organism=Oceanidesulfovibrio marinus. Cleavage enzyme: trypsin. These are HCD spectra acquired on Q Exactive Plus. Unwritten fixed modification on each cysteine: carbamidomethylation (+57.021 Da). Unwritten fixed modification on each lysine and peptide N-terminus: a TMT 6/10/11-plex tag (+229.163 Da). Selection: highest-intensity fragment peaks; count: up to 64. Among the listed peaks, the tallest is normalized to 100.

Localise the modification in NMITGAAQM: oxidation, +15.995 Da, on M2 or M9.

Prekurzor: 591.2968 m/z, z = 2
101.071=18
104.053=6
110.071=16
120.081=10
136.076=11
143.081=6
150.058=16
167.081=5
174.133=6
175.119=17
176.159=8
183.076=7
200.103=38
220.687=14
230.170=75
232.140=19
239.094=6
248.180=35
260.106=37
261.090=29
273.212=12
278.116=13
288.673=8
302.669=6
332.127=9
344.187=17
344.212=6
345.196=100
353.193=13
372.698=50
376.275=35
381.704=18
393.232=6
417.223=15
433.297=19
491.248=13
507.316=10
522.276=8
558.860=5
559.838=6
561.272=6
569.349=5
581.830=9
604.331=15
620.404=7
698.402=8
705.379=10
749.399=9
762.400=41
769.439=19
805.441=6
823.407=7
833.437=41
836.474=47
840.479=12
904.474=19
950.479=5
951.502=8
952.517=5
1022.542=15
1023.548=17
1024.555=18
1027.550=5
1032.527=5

A modification at M2 accounts for b5 at 762.400, b6 at 833.437 and b7 at 904.474, whereas one at M9 does not. Answer: M2 (NM(ox)ITGAAQM).

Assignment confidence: 99%
Annotated peaks: 101.071 is immonium Q, 104.053 is immonium M, 150.058 is y1, 200.103 is internal-GAA, 230.170 is tag ion, 260.106 is y2-H2O, 261.090 is y2-NH3, 278.116 is y2, 332.127 is y3-NH3, 344.212 is b1, 491.248 is b2, 604.331 is b3, 698.402 is b5-CH4SO, 705.379 is b4, 762.400 is b5, 769.439 is b6-CH4SO, 805.441 is a6, 833.437 is b6, 840.479 is b7-CH4SO, 904.474 is b7, 1032.527 is b8